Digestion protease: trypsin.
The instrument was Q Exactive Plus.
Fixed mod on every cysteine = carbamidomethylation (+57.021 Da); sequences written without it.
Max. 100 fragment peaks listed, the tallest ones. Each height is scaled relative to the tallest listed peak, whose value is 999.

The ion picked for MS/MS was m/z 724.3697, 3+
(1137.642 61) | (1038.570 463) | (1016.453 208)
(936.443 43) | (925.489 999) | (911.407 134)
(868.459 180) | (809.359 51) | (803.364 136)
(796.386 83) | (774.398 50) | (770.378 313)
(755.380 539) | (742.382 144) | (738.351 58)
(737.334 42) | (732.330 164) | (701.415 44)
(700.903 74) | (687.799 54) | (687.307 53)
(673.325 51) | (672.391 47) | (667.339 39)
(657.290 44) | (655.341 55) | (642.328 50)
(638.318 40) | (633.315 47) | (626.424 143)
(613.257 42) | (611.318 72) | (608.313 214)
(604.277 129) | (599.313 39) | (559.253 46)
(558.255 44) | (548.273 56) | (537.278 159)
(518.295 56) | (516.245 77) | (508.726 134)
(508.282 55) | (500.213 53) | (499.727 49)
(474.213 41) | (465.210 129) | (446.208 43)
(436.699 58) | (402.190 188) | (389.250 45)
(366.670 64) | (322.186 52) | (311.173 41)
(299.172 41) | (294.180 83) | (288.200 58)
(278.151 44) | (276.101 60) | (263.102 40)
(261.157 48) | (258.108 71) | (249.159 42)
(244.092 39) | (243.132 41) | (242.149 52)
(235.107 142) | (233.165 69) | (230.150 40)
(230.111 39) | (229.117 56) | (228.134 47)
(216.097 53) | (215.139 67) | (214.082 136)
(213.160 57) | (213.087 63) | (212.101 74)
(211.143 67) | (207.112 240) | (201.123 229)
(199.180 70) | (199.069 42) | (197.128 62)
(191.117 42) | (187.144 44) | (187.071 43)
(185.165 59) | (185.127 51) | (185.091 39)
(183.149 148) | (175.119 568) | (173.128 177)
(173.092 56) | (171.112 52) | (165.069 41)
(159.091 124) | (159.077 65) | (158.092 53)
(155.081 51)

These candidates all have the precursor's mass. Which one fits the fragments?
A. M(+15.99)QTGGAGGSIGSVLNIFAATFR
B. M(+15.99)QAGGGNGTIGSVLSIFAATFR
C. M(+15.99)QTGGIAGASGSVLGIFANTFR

Choice C (M(+15.99)QTGGIAGASGSVLGIFANTFR).

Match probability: 0.99
Ions assigned: 925.489 y8, 175.119 y1, 755.380 y6, 1038.570 y9, 608.313 y5, 1016.453 b12-H2O, 868.459 y7, 732.330 b8, 537.278 y4, 803.364 b9, 604.277 b6, 212.101 b2-CH4SO, 611.318 b7-CH4SO, 233.165 int IF-CO, 159.077 int TG, 1137.642 y10, 276.101 b2, 185.165 int VL-CO, 738.351 y6-NH3, 213.160 int VL, 158.092 y1-NH3, 216.097 int NT, 242.149 int GIA, 322.186 y2, 171.112 int GI, 185.127 int IA, 261.157 int IF, 228.134 int GGI, 657.290 b7-H2O, 299.172 int GGIA, 230.111 int QT